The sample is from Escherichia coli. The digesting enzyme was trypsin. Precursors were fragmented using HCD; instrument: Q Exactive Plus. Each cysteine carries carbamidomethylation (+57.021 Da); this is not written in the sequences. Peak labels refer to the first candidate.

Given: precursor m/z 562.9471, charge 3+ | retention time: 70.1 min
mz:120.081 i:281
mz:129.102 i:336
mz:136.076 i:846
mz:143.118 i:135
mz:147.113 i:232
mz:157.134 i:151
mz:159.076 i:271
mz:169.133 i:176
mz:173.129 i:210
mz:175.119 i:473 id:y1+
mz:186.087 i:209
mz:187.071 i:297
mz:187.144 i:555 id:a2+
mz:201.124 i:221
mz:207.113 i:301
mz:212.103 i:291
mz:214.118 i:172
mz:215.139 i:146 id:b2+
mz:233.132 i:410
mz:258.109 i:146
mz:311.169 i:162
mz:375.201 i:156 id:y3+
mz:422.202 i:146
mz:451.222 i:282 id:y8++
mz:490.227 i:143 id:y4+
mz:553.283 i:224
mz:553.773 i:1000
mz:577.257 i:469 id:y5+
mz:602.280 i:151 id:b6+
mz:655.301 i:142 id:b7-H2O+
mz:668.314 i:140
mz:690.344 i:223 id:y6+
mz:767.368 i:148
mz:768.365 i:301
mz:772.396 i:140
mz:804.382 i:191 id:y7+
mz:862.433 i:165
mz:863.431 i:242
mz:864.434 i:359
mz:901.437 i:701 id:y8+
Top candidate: TISGQDALPNISDAER
Probability correct: 0.99
PTMs: none; Elemental formula: C69H115N21O28; Theoretical neutral mass: 1685.8220 Da; Bonds covered: 9 of 15; From protein: Bifunctional aspartokinase/homoserine dehydrogenase 1 (thrA, P00561); Protein positions: 54-69; Taxon: Escherichia coli; Order not fixed by the main ion series: T1-I2, S3-D6, A7-L8, A14-E15